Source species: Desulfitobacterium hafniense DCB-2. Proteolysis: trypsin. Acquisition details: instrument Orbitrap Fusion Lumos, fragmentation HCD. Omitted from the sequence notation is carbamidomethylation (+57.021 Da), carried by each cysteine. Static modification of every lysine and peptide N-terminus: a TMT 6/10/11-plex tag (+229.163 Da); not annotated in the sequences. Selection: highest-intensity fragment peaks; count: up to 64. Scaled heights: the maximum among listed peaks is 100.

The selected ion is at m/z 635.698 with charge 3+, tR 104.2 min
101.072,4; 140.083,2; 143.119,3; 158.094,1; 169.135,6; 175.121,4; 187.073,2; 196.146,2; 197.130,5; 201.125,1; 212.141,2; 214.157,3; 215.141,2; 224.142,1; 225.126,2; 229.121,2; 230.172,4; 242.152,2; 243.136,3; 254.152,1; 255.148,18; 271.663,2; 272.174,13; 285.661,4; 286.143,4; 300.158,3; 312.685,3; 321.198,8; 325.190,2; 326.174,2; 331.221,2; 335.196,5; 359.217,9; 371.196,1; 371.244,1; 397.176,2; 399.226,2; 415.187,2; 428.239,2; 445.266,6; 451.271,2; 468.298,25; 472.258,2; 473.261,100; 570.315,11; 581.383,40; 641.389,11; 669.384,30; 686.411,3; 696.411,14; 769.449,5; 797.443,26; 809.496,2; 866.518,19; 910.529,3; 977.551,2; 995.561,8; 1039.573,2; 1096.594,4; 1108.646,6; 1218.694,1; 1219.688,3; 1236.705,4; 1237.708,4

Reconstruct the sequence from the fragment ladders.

The precursor at m/z 635.698 with charge 3+ has a neutral mass of 1904.072 Da.

We read the y series from the C-terminus, starting from water plus a proton (19.018):
y1 175.121: +156.103 = R
y2 272.174: +97.053 = P
y3 371.244: +99.070 = V
y4 468.298: +97.054 = P
y5 581.383: +113.085 = L/I
y6 696.411: +115.028 = D
y7 809.496: +113.085 = L/I
y8 866.518: +57.022 = G
y9 995.561: +129.043 = E
y10 1108.646: +113.085 = L/I
y11 1236.705: +128.059 = Q
The gap from the last y ion to the whole peptide (MH+) is 668.37, which corresponds to a gap, not read here

Reading from the N-terminal end, the b series starts at a proton (1.007):
b1 359.217: +358.210 = E with the terminal +229.16
b2 473.261: +114.044 = N
b3 570.315: +97.054 = P
b4 669.384: +99.069 = V
b5 797.443: +128.059 = Q
b6 910.529: +113.086 = L/I
b7 1039.573: +129.044 = E
b8 1096.594: +57.021 = G

The assignment is ENPVQLEGIDLPVPR, and calculation gives its mass as 1904.057 Da. Caveat: nothing in these steps tells L from I.

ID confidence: secure
Peak labels:
101.072: Imm-Q
158.094: y1-NH3
169.135: int. PV-CO
175.121: y1
187.073: int. EG
197.130: int. PV
201.125: int. ID-CO
214.157: int. QL-CO
215.141: int. LE-CO
225.126: int. LE-H2O
229.121: int. ID
230.172: intact tag
242.152: int. QL
243.136: int. LE
255.148: y2-NH3
272.174: y2
286.143: int. GID
300.158: int. LEG
325.190: int. PVQ
326.174: int. DLP
331.221: a1
359.217: b1
371.196: int. QLE
371.244: y3
399.226: int. GIDL
415.187: int. EGID
445.266: a2
451.271: y4-NH3
468.298: y4
473.261: b2
570.315: b3
581.383: y5
641.389: a4
669.384: b4
696.411: y6
769.449: a5
797.443: b5
809.496: y7
866.518: y8
910.529: b6
977.551: y9-H2O
995.561: y9
1039.573: b7
1096.594: b8
1108.646: y10
1218.694: y11-H2O
1219.688: y11-NH3
1236.705: y11
1237.708: y11 isotope